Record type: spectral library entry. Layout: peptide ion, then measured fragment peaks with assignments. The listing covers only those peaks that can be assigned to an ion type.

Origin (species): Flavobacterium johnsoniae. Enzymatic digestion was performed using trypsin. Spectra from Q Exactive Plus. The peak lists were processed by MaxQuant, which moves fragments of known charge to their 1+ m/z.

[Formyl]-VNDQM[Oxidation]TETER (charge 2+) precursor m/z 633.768
100.08; 44 a(1)+
128.07; 26 b(1)+
175.12; 80 y(1)+
224.10; 16 b(2)-H2O+
242.11; 66 b(2)+
304.16; 26 y(2)+
339.13; 28 b(3)-H2O+
357.14; 42 b(3)+
405.21; 100 y(3)+
446.69; 49 y(7)-H2O++
467.19; 41 b(4)-H2O+
468.17; 15 b(4)-NH3+
534.25; 61 y(4)+
624.76; 44 p-H2O++
718.34; 69 y(6)-CH4SO+
782.33; 92 y(6)+
846.40; 34 y(7)-CH4SO+
910.39; 32 y(7)+
1025.42; 31 y(8)+
Match confidence: 0.85